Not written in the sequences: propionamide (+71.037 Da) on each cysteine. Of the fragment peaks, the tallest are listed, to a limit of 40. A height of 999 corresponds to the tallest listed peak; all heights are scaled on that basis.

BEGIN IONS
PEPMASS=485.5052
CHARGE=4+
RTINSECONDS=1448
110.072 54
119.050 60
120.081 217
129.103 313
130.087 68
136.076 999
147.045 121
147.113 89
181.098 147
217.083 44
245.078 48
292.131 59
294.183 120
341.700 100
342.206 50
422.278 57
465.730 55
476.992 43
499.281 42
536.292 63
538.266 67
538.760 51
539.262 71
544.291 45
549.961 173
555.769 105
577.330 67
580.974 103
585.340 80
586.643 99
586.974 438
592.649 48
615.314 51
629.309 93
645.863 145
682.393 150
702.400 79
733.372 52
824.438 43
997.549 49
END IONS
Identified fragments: 147.11 y1 +K, 294.18 y2 +F, 422.28 y3 +K, 585.34 y4 +Y, 682.39 y5 +P, 341.70 y5(2+), 997.55 y8 +PAF, 499.28 y8(2+), 577.33 y9(2+) +R, 645.86 y10(2+) +H, 702.40 y11(2+) +L, 824.44 y13(2+) +DE, 549.96 y13(3+), 592.65 y14(3+) +Q, 292.13 b2 +YQ, 555.77 b9(2+), 629.31 b10(2+) +F, 129.10 y1-H2O, 130.09 y1-NH3, 217.08 internal-DE-CO, 245.08 internal-DE, 536.29 internal-ELHR, 110.07 immonium H, 120.08 immonium F, 136.08 immonium Y
Proposed sequence: YQDELHRPAFPYKFK, high
PTMs: none | Molecular formula: C93H131N23O23 | Calculated monoisotopic mass: 1937.9788 Da | Precursor error: +6.6 ppm | Cleavages seen: 12 of 14 | Precursor neutral mass: 1937.992 Da | Stretches of unproven order: D3-E4, P8-A9

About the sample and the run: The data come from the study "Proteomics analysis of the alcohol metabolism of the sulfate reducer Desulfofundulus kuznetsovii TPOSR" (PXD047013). The sample was taken from Desulfofundulus sp. TPOSR. Experimental condition: strain: TPOSR (DSM 110707); genome: GCF_011393055.1; material: cells; treatment: lactate (20 mM) as electron donor; time: mid-exponential phase. The proteins underwent trypsin digestion. MS2 spectra: HCD, acquired on Orbitrap Exploris 480.